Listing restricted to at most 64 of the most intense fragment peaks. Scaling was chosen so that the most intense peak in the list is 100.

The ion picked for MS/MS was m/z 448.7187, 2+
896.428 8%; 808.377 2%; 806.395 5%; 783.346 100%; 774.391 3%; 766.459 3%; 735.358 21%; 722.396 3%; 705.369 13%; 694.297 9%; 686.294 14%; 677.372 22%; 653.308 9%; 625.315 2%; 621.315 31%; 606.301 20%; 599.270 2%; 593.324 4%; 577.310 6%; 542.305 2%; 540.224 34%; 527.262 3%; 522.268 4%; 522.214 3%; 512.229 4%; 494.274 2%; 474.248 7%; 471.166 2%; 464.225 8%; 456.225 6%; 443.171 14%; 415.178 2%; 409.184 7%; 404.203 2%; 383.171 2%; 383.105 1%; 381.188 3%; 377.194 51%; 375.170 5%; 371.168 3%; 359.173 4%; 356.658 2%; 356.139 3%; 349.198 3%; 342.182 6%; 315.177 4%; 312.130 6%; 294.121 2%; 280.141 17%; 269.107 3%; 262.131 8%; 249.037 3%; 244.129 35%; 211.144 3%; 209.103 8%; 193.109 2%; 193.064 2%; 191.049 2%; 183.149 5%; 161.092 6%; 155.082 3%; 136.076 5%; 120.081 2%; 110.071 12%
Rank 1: LPSSHMPGA
Estimated probability: 99%
Mods: none; Precursor error: +0.7 ppm; Explained intensity: 46%; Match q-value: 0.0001; Protein's organism: Homo sapiens; Measured neutral mass: 895.423 Da; Stretches of unproven order: P7-A9
Assignments: 110.071 [Imm-H]; 183.149 [a2]; 211.144 [b2]; 244.129 [y3]; 294.121 [int. SSH-18]; 312.130 [int. SSH]; 356.139 [int. SHM]; 375.170 [y4]; 383.171 [y8-18^2]; 409.184 [int. PSSH]; 443.171 [int. SSHM]; 494.274 [a5]; 512.229 [y5]; 522.268 [b5]; 540.224 [int. PSSHM]; 625.315 [a6]; 653.308 [b6]; 686.294 [y7]; 783.346 [y8]; 896.428 [precursor]
Looks chimeric with: HAAPPFNAA (2+, m/z 448.23): 161.092 [y2]; 209.103 [b2]; 280.141 [b3]; 377.194 [b4]; 474.248 [b5]; 621.315 [b6]; 735.358 [b7]; 806.395 [b8]

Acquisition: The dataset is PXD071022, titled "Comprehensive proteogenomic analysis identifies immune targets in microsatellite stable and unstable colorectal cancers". Sample origin: Homo sapiens. Take into account that no protease digestion was applied to these peptides. What were the spectra measured on? Orbitrap Ascend.